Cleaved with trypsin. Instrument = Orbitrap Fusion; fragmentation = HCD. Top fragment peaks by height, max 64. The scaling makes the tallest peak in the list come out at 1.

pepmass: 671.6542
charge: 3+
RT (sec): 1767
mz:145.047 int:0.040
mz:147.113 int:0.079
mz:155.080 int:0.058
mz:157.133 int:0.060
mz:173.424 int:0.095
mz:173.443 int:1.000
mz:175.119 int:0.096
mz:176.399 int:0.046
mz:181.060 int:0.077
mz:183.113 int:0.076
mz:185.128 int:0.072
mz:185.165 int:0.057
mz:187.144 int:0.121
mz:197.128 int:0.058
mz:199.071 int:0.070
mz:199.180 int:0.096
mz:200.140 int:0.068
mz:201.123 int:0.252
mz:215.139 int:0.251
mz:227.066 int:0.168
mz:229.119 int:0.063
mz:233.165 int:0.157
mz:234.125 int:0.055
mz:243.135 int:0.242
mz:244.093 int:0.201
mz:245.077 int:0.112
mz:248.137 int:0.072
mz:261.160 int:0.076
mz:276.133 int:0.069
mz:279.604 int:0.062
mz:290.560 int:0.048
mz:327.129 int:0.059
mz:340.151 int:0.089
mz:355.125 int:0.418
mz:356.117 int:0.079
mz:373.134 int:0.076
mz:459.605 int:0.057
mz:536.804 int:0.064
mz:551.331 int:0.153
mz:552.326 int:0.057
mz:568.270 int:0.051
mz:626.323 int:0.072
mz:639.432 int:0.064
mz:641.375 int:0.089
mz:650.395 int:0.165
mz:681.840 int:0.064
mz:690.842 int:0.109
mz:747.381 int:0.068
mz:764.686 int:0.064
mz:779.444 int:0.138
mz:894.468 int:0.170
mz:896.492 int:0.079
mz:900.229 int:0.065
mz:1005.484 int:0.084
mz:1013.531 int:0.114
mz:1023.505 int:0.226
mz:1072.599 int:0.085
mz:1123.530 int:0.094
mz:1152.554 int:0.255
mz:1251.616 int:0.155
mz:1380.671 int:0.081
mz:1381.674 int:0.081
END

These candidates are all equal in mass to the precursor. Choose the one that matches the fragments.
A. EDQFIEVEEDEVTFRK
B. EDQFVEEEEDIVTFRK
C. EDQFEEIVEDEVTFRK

The answer is EDQFIEVEEDEVTFRK, option A. Matched fragment ions of the b and y series: 14 for A, 6 for B and 9 for C.

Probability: 99%
Assigned peaks:
ion	m/z
y1	147.113
b2-18	227.066
b2	245.077
b3-18	355.125
b3	373.134
y4	551.331
y9-17^2	568.270
y10^2	626.323
y5	650.395
y11-18^2	681.840
y11^2	690.842
y12^2	747.381
y6	779.444
y7	894.468
y8-18	1005.484
y8	1023.505
y9	1152.554
y10	1251.616
y11	1380.671
y11 isotope	1381.674